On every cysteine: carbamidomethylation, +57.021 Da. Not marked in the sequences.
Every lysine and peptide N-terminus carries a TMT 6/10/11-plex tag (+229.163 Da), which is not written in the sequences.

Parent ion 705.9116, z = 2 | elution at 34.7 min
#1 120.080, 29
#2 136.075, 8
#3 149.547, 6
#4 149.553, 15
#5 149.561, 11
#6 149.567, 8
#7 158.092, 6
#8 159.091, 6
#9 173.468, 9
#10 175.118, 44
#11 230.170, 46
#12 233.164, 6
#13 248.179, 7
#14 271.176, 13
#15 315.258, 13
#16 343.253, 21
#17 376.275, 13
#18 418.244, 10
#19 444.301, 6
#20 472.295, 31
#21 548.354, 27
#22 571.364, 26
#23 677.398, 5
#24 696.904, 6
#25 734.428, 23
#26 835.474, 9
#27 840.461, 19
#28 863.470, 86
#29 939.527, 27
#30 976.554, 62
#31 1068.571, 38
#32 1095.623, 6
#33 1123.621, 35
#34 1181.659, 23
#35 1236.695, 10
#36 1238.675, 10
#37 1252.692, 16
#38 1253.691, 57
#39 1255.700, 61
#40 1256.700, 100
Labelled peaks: 120.08 F immonium; 136.08 Y immonium; 158.09 y1-NH3; 175.12 y1; 230.17 cleaved tag; 271.18 y2-NH3; 315.26 a1; 343.25 b1; 418.24 y3-NH3; 444.30 a2; 472.30 b2; 548.35 y4; 571.36 b3; 677.40 y5; 696.90 precursor-H2O^2+; 734.43 b4; 835.47 a5; 840.46 y6; 863.47 b5; 939.53 y7; 976.55 b6; 1068.57 y8; 1095.62 a7; 1123.62 b7; 1236.70 b8
Putative IDs: {"LEVYELFLR": "secure, 99%"}
Theoretical neutral mass: 1409.8121 Da; Precursor error: -2.5 ppm; Intensity explained: 64%; Cleavages seen: 8 of 8; Taxon: Chaetomium thermophilum; Precursor neutral mass: 1409.809 Da; Order taken from the database: none

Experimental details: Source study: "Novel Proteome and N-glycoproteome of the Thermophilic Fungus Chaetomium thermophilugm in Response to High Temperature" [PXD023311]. The sample originates from Thermochaetoides thermophila. Experimental condition: strain: CGMCC 3.17990; material: mycelium; medium: CCM medium; time: 3 days growth; temperature: 30, 50 and 55 °C mixed in one TMT set; fraction: 15. Proteins were cut into peptides with trypsin. Fragment spectra were generated by HCD and measured on Q Exactive Plus.